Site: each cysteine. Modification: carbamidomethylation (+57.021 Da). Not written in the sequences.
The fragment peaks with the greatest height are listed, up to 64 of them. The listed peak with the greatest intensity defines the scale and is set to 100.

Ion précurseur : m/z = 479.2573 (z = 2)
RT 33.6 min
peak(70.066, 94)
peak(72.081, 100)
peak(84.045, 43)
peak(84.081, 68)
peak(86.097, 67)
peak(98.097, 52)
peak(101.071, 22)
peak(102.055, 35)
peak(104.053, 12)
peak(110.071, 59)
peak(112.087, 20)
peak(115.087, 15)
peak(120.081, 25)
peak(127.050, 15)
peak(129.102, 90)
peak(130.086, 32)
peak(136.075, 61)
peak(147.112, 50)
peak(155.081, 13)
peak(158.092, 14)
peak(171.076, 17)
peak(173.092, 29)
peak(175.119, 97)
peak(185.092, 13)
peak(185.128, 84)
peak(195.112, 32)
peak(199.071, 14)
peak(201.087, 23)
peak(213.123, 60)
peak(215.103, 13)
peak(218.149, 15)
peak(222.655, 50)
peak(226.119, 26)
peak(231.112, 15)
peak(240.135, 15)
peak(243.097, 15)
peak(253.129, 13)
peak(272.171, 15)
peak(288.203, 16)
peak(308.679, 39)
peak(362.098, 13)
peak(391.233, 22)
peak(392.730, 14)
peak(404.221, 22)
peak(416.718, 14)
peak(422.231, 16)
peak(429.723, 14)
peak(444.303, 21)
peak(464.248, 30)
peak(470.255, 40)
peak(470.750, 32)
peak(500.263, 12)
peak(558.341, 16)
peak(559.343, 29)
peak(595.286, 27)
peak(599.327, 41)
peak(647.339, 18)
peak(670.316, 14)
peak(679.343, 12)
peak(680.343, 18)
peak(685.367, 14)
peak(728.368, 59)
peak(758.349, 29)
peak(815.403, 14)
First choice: (+26)-VSEGDRLR, highly likely, 85%
Modifications: an acetaldehyde adduct on the N-terminus; Theoretical neutral mass: 956.5039 Da; Explained intensity: 44%; Bond coverage: 6 of 7; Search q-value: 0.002; Neutral mass: 956.500 Da; Order not shown by the fragments: G4-D5
Identified fragments: imm(V) = 72.08; imm(E-H2O) = 84.05; imm(L/I) = 86.10; a1 = 98.10; imm(E) = 102.06; imm(R-NH3) = 112.09; y1-NH3 = 158.09; y1 = 175.12; a2 = 185.13; b2-H2O = 195.11; b2 = 213.12; y2 = 288.20; y5(2+) = 308.68; y7(2+) = 416.72; y3 = 444.30; prec-H2O(2+) = 470.26; prec-NH3(2+) = 470.75; y5-NH3 = 599.33; b6 = 670.32; y6-NH3 = 728.37; y7-NH3 = 815.40

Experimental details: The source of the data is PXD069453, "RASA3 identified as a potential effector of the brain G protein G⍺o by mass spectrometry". Derived from Mus musculus. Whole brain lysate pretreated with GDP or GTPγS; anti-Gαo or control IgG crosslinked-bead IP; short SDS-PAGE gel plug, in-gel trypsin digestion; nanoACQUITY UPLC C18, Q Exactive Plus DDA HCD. Sample conditions: material: whole brain lysate immunoprecipitate; treatment: anti-Gαo IP, GTPγS; dose: 100 µM nucleotide; extract: gel plug in-gel tryptic digest. The protease used was trypsin. Instrument = Q Exactive Plus.